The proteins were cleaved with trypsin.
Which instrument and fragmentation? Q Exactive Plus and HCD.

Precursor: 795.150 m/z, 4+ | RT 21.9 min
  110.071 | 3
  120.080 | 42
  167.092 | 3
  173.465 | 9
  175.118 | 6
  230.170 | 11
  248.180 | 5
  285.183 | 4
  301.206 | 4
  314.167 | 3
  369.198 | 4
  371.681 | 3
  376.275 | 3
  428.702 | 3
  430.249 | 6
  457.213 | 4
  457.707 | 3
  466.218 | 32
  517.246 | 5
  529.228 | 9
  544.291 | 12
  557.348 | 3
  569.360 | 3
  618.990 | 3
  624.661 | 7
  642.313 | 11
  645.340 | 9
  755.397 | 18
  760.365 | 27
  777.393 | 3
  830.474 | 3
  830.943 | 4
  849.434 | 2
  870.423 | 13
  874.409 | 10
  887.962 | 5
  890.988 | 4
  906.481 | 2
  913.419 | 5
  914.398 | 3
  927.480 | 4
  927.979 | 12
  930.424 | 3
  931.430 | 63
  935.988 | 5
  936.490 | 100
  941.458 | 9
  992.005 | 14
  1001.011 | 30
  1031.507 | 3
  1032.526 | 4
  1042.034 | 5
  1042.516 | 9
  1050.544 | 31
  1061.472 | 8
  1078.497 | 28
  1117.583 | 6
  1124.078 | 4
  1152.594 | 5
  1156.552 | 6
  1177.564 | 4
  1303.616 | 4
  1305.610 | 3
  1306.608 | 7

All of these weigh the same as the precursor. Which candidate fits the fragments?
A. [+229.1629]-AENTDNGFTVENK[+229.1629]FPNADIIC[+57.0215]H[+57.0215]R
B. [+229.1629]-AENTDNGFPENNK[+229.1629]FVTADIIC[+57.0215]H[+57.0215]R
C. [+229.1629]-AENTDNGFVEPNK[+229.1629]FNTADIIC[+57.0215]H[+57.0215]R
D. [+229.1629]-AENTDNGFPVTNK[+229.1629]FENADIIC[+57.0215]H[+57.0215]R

Candidate C, [+229.1629]-AENTDNGFVEPNK[+229.1629]FNTADIIC[+57.0215]H[+57.0215]R.

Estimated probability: 0.90
Matched peaks: {"110.071": "immonium H", "120.080": "immonium F", "175.118": "y1", "230.170": "whole tag", "301.206": "b1", "369.198": "y2", "430.249": "b2", "529.228": "y3", "544.291": "b3", "569.360": "int(PNK[+229.1629])", "624.661": "y13+++", "642.313": "y4", "645.340": "b4", "755.397": "y5", "760.365": "b5", "830.474": "int(PNK[+229.1629]FN)", "830.943": "y11++", "870.423": "y6", "874.409": "b6", "887.962": "y12++", "913.419": "b7-H2O", "914.398": "b7-NH3", "927.480": "y13-H2O++", "927.979": "y13-NH3++", "931.430": "b7", "936.490": "y13++", "941.458": "y7", "992.005": "y14-H2O++", "1001.011": "y14++", "1042.034": "y15-NH3++", "1042.516": "y8", "1050.544": "y15++", "1061.472": "b8-NH3", "1078.497": "b8", "1124.078": "y16++", "1152.594": "y17++", "1156.552": "y9", "1177.564": "b9", "1303.616": "y10", "1306.608": "b10"}